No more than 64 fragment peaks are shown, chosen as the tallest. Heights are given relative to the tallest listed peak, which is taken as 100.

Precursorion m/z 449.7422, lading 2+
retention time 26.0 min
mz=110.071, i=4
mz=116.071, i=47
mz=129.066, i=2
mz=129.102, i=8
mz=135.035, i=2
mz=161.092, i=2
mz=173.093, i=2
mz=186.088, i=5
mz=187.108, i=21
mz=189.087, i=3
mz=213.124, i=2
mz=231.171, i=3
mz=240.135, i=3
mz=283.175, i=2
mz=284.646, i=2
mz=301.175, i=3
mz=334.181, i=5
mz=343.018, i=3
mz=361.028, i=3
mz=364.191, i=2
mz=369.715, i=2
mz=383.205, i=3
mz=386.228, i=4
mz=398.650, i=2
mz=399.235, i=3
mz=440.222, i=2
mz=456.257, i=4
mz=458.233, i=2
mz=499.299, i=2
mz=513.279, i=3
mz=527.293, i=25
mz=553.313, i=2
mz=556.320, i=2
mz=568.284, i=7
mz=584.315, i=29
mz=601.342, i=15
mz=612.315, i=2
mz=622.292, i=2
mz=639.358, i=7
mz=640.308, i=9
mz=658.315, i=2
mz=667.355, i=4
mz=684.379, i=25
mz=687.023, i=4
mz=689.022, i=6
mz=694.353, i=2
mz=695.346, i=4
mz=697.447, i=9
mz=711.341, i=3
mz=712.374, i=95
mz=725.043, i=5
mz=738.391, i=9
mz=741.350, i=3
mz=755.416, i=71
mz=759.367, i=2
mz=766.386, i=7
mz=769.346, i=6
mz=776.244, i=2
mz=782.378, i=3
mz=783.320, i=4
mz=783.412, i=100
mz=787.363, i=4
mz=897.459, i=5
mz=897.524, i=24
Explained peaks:
  116.071 y1
  187.108 y2
  399.235 b3
  456.257 b4
  527.293 b5
  584.315 b6
  712.374 b7
  783.412 b8
  695.346 b7-NH3
  766.386 b8-NH3
  383.205 b8-H2O++
  499.299 a5
  556.320 a6
  684.379 a7
  755.416 a8
  129.066 int GA
  186.088 int GQ
Putative peptide: RELGAGQAP [99%]
Modifications: none | Formula: C37H63N13O13 | Calculated monoisotopic mass: 897.4668 Da | Precursor error: +3.4 ppm | Explained intensity: 69% | From protein: Cytochrome P450 2S1 (CYP2S1, Q96SQ9) | Residues: 334-342 | Protein's organism: Homo sapiens | Observed mass: 897.470 Da | Order not fixed by the main ion series: R1-L3

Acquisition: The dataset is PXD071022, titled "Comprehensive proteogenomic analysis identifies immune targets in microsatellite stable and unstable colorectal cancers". In terms of species, the sample is from Homo sapiens. Experimental condition: material: primary tumor tissue (large intestine); clinical group: colorectal adenocarcinoma; extract: HLA class I peptides (W6/32 immunoprecipitation). The peptides were not produced by a protease digestion step. The spectra were recorded on Orbitrap Ascend.